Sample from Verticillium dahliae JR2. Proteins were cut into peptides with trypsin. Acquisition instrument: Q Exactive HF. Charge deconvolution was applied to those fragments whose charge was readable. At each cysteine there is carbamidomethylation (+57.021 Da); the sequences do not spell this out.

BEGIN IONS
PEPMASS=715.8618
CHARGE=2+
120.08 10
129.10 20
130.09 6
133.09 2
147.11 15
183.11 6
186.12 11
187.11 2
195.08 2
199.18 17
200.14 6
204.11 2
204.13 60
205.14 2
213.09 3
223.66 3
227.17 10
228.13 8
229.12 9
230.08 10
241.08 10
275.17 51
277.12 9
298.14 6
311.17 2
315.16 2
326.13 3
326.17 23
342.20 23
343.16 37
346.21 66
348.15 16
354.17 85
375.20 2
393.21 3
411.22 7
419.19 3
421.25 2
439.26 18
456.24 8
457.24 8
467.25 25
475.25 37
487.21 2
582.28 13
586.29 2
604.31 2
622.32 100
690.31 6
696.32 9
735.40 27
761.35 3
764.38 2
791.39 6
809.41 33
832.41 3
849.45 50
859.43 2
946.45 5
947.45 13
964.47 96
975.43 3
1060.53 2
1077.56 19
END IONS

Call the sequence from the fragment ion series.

Precursor m/z 715.8618, charge 2+, neutral mass 1429.709 Da.

From the C-terminus, the y series, with water plus one proton (19.018) as its origin:
y1 147.11: +128.09 = K
y2 204.13: +57.02 = G
y3 275.17: +71.04 = A
y4 346.21: +71.04 = A
y5 475.25: +129.04 = E
y6 622.32: +147.07 = F
y7 735.40: +113.08 = L/I
y8 849.45: +114.05 = N
y9 964.47: +115.02 = D
y10 1077.56: +113.09 = L/I
MH+ exceeds the last y ion by 353.16, corresponding to a gap of unknown composition

Series: b; read from: N-terminus; start: a proton (1.007):
b? 241.08: +240.07 = a gap of unknown composition
b? 354.17: +113.09 = L/I
b? 467.25: +113.08 = L/I
b? 582.28: +115.03 = D
b? 696.32: +114.04 = N
b? 809.41: +113.09 = L/I

Putting the steps together: [240.07 Da]LLDNLFEAAGK. This is not a full sequence. Read L as L or I.

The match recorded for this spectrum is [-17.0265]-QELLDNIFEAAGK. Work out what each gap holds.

The gap of 240.07 is [-17.0265]-QE, calculated 240.075.
Total: 1429.709 Da calculated, 1429.709 Da from the precursor.

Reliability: 99%
Peaks accounted for:
y6	622.32
y9	964.47
b3	354.17
y4	346.21
y2	204.13
y3	275.17
y8	849.45
y5	475.25
int(LDN)	343.16
b7	809.41
y7	735.40
b4	467.25
a3	326.17
int(LLD)	342.20
y1-H2O	129.10
y10	1077.56
a4	439.26
int(LL-CO)	199.18
int(FEA)	348.15
y1	147.11
y9-NH3	947.45
b5	582.28
y2-H2O	186.12
b2	241.08
immonium F	120.08
int(DN)	230.08
int(LL)	227.17
int(FE)	277.12
int(LD)	229.12
b6	696.32
y5-H2O	457.24
int(LLDN)	456.24
int(NI)	228.13
y1-NH3	130.09
int(NI-CO)	200.14
b7-H2O	791.39
y8-NH3	832.41
int(FEAA)	419.19
a2	213.09
y2-NH3	187.11
y2 13C	205.14
y10-NH3	1060.53
y6-H2O	604.31
int(NIF)	375.20